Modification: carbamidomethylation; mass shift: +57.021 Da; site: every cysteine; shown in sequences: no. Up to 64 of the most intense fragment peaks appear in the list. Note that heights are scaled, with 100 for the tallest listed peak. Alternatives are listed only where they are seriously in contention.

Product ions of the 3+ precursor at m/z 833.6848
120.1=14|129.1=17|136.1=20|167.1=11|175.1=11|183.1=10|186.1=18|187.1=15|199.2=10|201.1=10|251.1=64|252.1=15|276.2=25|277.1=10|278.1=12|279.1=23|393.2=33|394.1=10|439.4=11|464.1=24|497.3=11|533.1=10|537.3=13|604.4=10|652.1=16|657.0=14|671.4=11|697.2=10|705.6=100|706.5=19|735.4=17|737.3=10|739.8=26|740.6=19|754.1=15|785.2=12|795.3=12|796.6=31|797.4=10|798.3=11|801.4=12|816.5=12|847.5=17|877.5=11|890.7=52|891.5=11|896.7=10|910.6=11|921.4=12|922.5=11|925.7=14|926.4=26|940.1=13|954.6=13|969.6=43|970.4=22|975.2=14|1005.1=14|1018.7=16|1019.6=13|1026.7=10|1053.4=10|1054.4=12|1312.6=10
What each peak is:
y1 +R 175.1
y4 +KFS 537.3
y5 +D 652.1
y7 +EE 910.6
y11 1312.6
y11 2+ 657.0
y12 2+ +P 705.6
y17 2+ 975.2
y18 2+ +S 1018.7
y19 2+ +A 1054.4
b2 +DY 279.1
b3 +N 393.2
b4 +A 464.1
y14-H3PO4 2+ 796.6
y16-H3PO4 2+ 890.7
y18-H3PO4 2+ 969.6
y19-H3PO4 2+ 1005.1
b5-H2O 533.1
a2 251.1
b15 2+ or y21 3+ 795.3
parent-H3PO4 3+ 801.4
F immonium 120.1
Y immonium 136.1
b3 iso1 394.1
Best hit: DYNASASTIS[Phospho]PPSSMEEDKFSR
P(correct): 98%
Other candidates: none in contention
Mass error: +0.7 ppm
Intensity explained: 51%
Bond coverage: 10 of 21
Protein: Microtubule-associated protein 1B (MAP1B, P46821)

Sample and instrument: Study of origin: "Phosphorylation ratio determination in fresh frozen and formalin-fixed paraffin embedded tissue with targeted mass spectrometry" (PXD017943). Sample from Homo sapiens. Recorded for this sample: material: fresh frozen brain tissue; clinical group: normal brain. Instrument | Orbitrap Fusion Lumos. Fragment tolerance: 0.5 m/z.